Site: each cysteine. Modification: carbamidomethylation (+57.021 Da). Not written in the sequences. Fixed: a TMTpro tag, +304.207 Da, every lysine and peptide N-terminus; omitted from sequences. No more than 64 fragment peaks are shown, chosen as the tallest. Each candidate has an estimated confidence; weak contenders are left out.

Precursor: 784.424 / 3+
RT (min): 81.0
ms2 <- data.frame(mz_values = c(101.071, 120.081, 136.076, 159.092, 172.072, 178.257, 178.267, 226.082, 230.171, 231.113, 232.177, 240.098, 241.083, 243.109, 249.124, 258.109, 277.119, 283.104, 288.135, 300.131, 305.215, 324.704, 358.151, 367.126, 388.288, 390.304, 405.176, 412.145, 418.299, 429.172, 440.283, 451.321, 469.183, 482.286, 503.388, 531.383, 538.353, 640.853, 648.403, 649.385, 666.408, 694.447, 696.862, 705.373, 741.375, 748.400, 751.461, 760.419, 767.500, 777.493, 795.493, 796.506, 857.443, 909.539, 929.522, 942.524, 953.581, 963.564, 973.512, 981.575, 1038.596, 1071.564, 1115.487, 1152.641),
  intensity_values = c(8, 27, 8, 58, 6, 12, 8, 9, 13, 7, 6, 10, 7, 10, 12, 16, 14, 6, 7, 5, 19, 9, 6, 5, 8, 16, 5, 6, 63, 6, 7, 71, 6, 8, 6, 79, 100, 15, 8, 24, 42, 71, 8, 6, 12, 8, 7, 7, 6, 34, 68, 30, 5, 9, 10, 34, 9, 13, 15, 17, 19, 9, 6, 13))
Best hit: LIYTWGNQEFEQSK
Est. probability: 99%
Modifications: only the fixed ones
Elemental formula: C96[13C]14H165N21[15N]4O31
Theoretical neutral mass: 2350.2454 Da
Share of listed intensity explained: 76%
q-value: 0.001
From protein: Cytochrome b-c1 complex subunit 8 (Uqcrq, Q9CQ69)
Measured neutral mass: 2350.250 Da
Peptide ends: one end was not made by the enzyme
Residues whose order the peaks leave open: F10-E11
Annotated peaks: 101.07 imm. Q | 120.08 imm. F | 136.08 imm. Y | 159.09 imm. W | 172.07 internal-GN | 240.10 internal-QE-H2O | 243.11 internal-NQ | 249.12 internal-EF-CO | 258.11 internal-QE | 277.12 internal-EF | 288.14 internal-TW | 300.13 internal-GNQ | 305.22 intact tag | 324.70 y3-H2O 2+ | 358.15 internal-WGN | 390.30 a1 | 405.18 internal-QEF | 418.30 b1 | 429.17 internal-GNQE | 451.32 y1 | 503.39 a2 | 531.38 b2 | 538.35 y2 | 648.40 y3-H2O | 649.39 y3-NH3 | 666.41 y3 | 694.45 b3 | 767.50 a4 | 795.49 b4 | 942.52 y5 | 953.58 a5 | 963.56 b5-H2O | 981.58 b5 | 1038.60 b6 | 1071.56 y6 | 1152.64 b7

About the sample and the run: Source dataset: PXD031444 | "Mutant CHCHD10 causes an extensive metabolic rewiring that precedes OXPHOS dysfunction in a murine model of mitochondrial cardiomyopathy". This one is from Mus musculus. Sample conditions: material: heart. The digest was prepared with trypsin. The peptide ions were fragmented by HCD; the mass spectrometer was Orbitrap Fusion Lumos.